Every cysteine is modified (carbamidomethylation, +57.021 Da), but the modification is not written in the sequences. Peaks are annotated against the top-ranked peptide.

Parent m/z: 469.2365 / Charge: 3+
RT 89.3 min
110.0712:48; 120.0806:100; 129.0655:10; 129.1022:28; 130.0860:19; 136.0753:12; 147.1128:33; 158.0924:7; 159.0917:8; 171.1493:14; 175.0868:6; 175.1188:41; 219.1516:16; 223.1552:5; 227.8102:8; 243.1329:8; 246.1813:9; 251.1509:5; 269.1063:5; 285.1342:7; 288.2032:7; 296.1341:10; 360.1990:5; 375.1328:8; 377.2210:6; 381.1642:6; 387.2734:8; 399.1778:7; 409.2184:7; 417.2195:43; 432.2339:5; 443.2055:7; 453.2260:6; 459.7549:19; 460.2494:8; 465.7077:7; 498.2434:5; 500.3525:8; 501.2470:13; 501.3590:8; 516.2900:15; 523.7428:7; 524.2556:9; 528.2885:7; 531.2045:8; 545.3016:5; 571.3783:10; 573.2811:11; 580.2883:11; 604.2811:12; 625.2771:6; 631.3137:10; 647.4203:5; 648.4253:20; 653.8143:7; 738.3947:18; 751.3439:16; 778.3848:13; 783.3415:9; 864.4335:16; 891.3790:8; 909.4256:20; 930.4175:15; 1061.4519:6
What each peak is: 147.11 -> y1, 246.18 -> y2, 377.22 -> y3, 751.34 -> y6, 864.43 -> y7, 501.25 -> y8++, 580.29 -> y10++, 653.81 -> y11++, 129.10 -> y1-H2O, 130.09 -> y1-NH3, 360.20 -> y3-NH3, 524.26 -> b5-H2O, 219.15 -> a2, 296.13 -> int(GTH), 375.13 -> int(MQD), 409.22 -> int(GTHL), 443.21 -> int(FGTH), 110.07 -> imm(H), 120.08 -> imm(F)
Peptide: VFGTHLMQDMVK
Assignment confidence: very high
Lower-ranked matches: none found
Mods: none
Formula: C62H100N16O17S2
Precursor mass error: -1.2 ppm
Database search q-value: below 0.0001
Protein match: N-alpha-acetyltransferase 35, NatC auxiliary subunit (Naa35, Q6PHQ8)
Taxon: Mus musculus
Another precursor seems to contribute: VNFHMFDVGGQR, charge 3, m/z 469.56; its peaks: 175.12 -> y1, 417.22 -> y4, 498.24 -> b4, 516.29 -> y5, 631.31 -> y6, 778.38 -> y7, 891.38 -> b7, 909.43 -> y8

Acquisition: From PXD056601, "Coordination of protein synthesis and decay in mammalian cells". Biological source: Mus musculus. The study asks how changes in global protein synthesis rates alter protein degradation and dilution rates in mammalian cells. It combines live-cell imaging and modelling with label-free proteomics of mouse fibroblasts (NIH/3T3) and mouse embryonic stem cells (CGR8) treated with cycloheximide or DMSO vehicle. The digestion used trypsin. Instrument = Orbitrap Exploris 480; fragmentation = HCD.